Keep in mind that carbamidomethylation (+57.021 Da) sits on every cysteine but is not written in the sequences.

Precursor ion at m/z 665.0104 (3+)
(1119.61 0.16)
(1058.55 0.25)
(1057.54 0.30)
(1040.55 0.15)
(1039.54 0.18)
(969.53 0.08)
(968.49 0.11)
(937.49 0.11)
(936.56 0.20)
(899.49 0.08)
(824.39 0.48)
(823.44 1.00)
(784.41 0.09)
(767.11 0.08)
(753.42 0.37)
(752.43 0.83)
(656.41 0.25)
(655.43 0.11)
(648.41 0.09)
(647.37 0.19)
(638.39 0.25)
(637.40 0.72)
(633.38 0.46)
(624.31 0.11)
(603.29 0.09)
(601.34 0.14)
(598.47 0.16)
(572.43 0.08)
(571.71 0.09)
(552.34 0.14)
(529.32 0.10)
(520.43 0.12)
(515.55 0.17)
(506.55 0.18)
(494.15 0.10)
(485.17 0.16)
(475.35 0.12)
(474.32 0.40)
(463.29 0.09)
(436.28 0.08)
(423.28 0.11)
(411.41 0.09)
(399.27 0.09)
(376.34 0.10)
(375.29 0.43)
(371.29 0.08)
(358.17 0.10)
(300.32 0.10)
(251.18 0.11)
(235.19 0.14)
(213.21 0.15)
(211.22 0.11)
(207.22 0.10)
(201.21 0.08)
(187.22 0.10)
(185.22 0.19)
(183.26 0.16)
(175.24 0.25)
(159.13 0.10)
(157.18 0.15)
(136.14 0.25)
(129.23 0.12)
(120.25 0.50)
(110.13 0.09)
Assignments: y(1)+ at 175.24; y(3)+ at 375.29; y(4)+ at 474.32; y(5)+ at 637.40; y(7)+ at 823.44; y(8)+ at 936.56; y(14)++ at 767.11; b(2)+ at 235.19; b(5)+ at 598.47; b(6)+ at 655.43; b(8)+ at 899.49; b(9)++ at 494.15; b(10)+ at 1057.54; b(10)++ at 529.32; y(1)-H2O+ at 157.18; b(10)-H2O++ at 520.43; a(2)+ at 207.22; y(6)+ or b(7)+ at 752.43; immonium H at 110.13; immonium F at 120.25; immonium Y at 136.14; y(3)+ 13C at 376.34; y(4)+ 13C at 475.35; y(5)+ 13C at 638.39; y(7)+ 13C at 824.39; y(8)+ 13C at 937.49; b(10)+ 13C at 1058.55
Proposed sequence: FSIIHGPFSALADYVAER (confidence 95%)
Mods: none
Theoretical neutral mass: 1992.0105 Da
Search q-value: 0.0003
Stretches of unproven order: F1-S2, P7-F8, A12-D13, A16-E17

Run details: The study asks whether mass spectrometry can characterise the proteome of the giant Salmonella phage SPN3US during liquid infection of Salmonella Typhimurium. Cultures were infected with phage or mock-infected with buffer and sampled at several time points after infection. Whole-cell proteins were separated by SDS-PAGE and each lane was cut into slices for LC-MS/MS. Sample details: organism: Salmonella enterica serovar Typhimurium; material: cells; medium: M9CA medium with glucose. Proteolysis was carried out with trypsin. Data acquired on Orbitrap Fusion Lumos. Fragment masses are of low resolution, good to about 0.5 m/z.